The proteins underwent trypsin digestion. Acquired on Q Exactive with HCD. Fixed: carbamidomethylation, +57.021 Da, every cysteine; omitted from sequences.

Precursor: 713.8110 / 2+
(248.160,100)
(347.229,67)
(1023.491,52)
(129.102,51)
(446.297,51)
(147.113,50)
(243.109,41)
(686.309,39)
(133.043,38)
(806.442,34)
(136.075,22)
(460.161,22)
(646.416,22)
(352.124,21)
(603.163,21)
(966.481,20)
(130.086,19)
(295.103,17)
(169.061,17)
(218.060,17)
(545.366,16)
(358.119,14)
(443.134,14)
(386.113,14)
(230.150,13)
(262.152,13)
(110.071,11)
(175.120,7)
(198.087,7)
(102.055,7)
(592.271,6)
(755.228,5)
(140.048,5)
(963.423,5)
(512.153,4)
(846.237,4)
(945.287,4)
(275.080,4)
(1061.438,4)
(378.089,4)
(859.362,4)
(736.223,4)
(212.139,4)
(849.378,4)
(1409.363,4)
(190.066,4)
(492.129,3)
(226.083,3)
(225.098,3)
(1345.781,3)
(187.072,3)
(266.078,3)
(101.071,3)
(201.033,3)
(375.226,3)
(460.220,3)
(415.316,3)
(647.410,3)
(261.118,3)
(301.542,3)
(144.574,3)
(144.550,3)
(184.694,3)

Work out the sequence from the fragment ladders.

Given a precursor m/z of 713.8110 and a charge of 2+, the neutral mass equals 1425.607 Da.

y fragments, read from the C-terminus, starting with one water and one proton (19.018):
y1 147.113: +128.095 = K
y2 248.160: +101.047 = T
y3 347.229: +99.069 = V
y4 446.297: +99.068 = V
y5 545.366: +99.069 = V
y6 646.416: +101.050 = T
y7 806.442: +160.026 = C(+57.02)
y8 966.481: +160.039 = C(+57.02)
y9 1023.491: +57.010 = G
Intact peptide (MH+) less the final y ion: 403.12 = a gap, left open

So far the sequence reads {403.12}GCCTVVVTK, with masses in place of the unread parts.

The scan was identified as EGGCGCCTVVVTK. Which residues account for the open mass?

- EGGC(+57.02): calculated 403.116, observed 403.12
The whole peptide comes to 1425.605 Da, against 1425.607 measured.

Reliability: secure
Ion assignments: 147.11 y1; 248.16 y2; 347.23 y3; 446.30 y4; 545.37 y5; 646.42 y6; 806.44 y7; 966.48 y8; 1023.49 y9; 592.27 y10²⁺; 187.07 b2; 129.10 y1-H2O; 130.09 y1-NH3; 230.15 y2-H2O; 169.06 b2-H2O; 226.08 b3-H2O; 386.11 b4-H2O; 443.13 b5-H2O; 603.16 b6-H2O; 102.06 a1; 190.07 int(GC-CO); 218.06 int(GC); 275.08 int(GGC); 378.09 int(CGC); 460.22 int(CTVV); 133.04 immonium C(cam)